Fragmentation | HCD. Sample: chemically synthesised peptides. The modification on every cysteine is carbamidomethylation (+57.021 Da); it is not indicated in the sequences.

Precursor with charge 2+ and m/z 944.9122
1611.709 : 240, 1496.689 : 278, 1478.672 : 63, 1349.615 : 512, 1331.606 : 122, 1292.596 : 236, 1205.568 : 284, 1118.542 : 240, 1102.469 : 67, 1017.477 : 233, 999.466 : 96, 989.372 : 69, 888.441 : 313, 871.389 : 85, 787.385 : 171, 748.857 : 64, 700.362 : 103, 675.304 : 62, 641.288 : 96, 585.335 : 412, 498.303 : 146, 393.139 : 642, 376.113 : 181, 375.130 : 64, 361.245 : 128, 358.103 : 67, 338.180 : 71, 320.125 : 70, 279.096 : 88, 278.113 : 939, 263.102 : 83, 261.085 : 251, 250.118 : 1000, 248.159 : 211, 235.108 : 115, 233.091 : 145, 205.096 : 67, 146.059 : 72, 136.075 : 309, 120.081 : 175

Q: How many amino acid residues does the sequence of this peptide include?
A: It contains 17 residues.

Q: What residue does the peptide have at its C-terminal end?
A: Lysine (K).

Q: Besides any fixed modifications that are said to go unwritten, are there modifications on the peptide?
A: No, there is none to report.

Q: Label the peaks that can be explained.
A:
y2: 248.159
y3: 361.245
y4: 498.303
y5: 585.335
y6: 700.362
y7: 787.385
y8: 888.441
y9: 1017.477
y10: 1118.542
y11: 1205.568
y12: 1292.596
y13: 1349.615
y13++: 675.304
y14: 1496.689
y14++: 748.857
y15: 1611.709
b2: 278.113
b3: 393.139
y9-H2O: 999.466
y13-H2O: 1331.606
y14-H2O: 1478.672
b2-NH3: 261.085
b3-H2O: 375.130
b3-NH3: 376.113
a2: 250.118
int. FG: 205.096
int. DF-CO: 235.108
int. DF: 263.102
int. YD: 279.096
int. DFG: 320.125
int. SHL: 338.180
imm. F: 120.081
imm. Y: 136.075

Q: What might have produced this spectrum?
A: NYDFGSSTETSDSHLTK (very strong)